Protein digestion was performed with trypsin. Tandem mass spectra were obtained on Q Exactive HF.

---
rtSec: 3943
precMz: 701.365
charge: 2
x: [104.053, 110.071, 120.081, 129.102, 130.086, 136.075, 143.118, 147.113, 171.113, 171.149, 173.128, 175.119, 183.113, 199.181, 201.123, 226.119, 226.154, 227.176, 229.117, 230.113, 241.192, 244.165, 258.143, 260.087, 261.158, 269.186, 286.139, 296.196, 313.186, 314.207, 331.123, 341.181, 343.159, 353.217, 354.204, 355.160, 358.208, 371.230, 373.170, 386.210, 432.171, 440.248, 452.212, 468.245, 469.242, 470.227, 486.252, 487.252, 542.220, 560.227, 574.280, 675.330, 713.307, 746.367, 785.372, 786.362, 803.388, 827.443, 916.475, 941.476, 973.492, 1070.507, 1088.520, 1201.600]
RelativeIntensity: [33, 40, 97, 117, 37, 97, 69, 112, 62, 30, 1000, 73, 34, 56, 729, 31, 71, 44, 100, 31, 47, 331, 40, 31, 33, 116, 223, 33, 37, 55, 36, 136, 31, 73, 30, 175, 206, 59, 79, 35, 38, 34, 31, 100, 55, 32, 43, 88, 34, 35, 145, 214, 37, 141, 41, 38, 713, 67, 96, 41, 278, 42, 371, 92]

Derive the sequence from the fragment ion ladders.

Given a precursor m/z of 701.365 and a charge of 2+, the neutral mass equals 1400.715 Da.

The y ladder begins at 19.018 (water plus a proton) and is read from the C-terminus:
y1 147.113: +128.095 = K
y2 244.165: +97.052 = P
y3 358.208: +114.043 = N
y4 487.252: +129.044 = E
y5 574.280: +87.028 = S
y6 675.330: +101.050 = T
y7 746.367: +71.037 = A
y8 803.388: +57.021 = G
y9 916.475: +113.087 = L/I
y10 973.492: +57.017 = G
y11 1088.520: +115.028 = D
y12 1201.600: +113.080 = L/I
Mass difference, last y ion to MH+: 200.12 = a gap, perhaps L/I + S, or T + V

Beginning at a proton (1.007), read the b ions from the N-terminus:
b2 201.123: +200.116 = a gap, perhaps L/I + S, or T + V
b3 314.207: +113.084 = L/I
b5 486.252: +172.045 = a gap, perhaps D + G

These singly charged ions give only part of the sequence: <gap 200.116>LDGLGATSENPK. I and L are not distinguished.

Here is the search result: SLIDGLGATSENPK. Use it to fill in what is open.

Gap 200.116 -> SL (200.116)
Calculated mass 1400.715 Da; observed 1400.715 Da.

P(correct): 99%
What each peak is:
- y1, 147.113
- y2, 244.165
- y3, 358.208
- y4, 487.252
- y5, 574.280
- y6, 675.330
- y7, 746.367
- y8, 803.388
- y9, 916.475
- y10, 973.492
- y11, 1088.520
- y12, 1201.600
- b2, 201.123
- b3, 314.207
- b5, 486.252
- y1-18, 129.102
- y1-17, 130.086
- y2-18, 226.154
- y3-17, 341.181
- y4-18, 469.242
- y4-17, 470.227
- y8-18, 785.372
- y8-17, 786.362
- y11-18, 1070.507
- b2-18, 183.113
- b3-18, 296.196
- b5-18, 468.245
- a2, 173.128
- GL-28 internal, 143.118
- GL internal, 171.113
- LI-28 internal, 199.181
- LI internal, 227.176
- ID internal, 229.117
- GAT internal, 230.113
- IDG internal, 286.139
- SEN internal, 331.123
- DGLG internal, 343.159
- TSEN internal, 432.171